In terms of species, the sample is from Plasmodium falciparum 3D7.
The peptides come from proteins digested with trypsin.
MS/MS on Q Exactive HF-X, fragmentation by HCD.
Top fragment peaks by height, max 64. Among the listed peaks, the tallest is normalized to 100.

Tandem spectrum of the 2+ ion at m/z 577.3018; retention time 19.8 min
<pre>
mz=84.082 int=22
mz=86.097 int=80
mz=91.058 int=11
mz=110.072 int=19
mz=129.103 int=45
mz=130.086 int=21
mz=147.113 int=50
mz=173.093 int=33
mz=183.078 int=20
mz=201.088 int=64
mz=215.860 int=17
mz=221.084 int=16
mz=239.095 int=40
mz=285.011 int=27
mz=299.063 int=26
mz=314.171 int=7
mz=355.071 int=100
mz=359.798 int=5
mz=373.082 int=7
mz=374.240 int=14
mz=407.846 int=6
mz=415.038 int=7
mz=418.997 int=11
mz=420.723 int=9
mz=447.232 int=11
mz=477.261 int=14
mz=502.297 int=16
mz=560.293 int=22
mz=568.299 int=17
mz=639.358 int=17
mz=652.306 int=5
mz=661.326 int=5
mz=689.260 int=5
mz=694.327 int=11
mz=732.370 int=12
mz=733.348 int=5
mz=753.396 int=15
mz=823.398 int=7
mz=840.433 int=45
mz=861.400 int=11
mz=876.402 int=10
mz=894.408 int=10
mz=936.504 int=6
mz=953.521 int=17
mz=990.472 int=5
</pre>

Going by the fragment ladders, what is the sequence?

Precursor m/z 577.3018, charge 2+, neutral mass 1152.589 Da.

Stepping through the y ions from the C-terminus, beginning from water plus a proton (19.018):
y1 147.113: +128.095 = K
y3 374.240: +227.127 = a gap that could be A + R, or L/I + N, or Q + V
y4 502.297: +128.057 = Q
y5 639.358: +137.061 = H
y6 753.396: +114.038 = N
y7 840.433: +87.037 = S
y8 953.521: +113.088 = L/I
Last y ion to whole peptide (MH+): 200.08 = a gap that could be A + E, or C + P

b ions in order from the N-terminus, measured from a proton (1.007):
b2 201.088: +200.081 = a gap that could be A + E, or C + P
b3 314.171: +113.083 = L/I
b? 652.306: +338.135 = a stretch that the mass alone does not identify
b? 894.408: +242.102 = a gap that could be N + Q
From the final b ion to the full peptide (MH+, water subtracted): 241.18 = a gap that could be K + L/I

Given the precursor mass, the b ion at 894.408 and the y ion at 374.240 break bonds that are 114.04 apart: N
Given the precursor mass, the b ion at 894.408 and the y ion at 147.113 break bonds that are 113.08 apart: L/I

Partial sequence: {200.081}LSNHQNLK. Read L as L or I.

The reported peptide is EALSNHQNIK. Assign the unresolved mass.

200.081 = EA (calculated 200.080)
The peptide's calculated mass is 1152.589 Da.

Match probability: 99%
Fragment ions:
- L/I immonium, 86.097
- b2, 201.088
- y1, 147.113
- y7, 840.433
- y1-H2O, 129.103
- a2, 173.093
- K-NH3 immonium, 84.082
- y1-NH3, 130.086
- b2-H2O, 183.078
- H immonium, 110.072
- y5, 639.358
- p-H2O++, 568.299
- y8, 953.521
- y4, 502.297
- y6, 753.396
- y3, 374.240
- y8++, 477.261
- b8-H2O, 876.402
- b8, 894.408
- y7++, 420.723
- b3, 314.171
- y7-NH3, 823.398
- y8-NH3, 936.504
- b9-NH3, 990.472
- b6, 652.306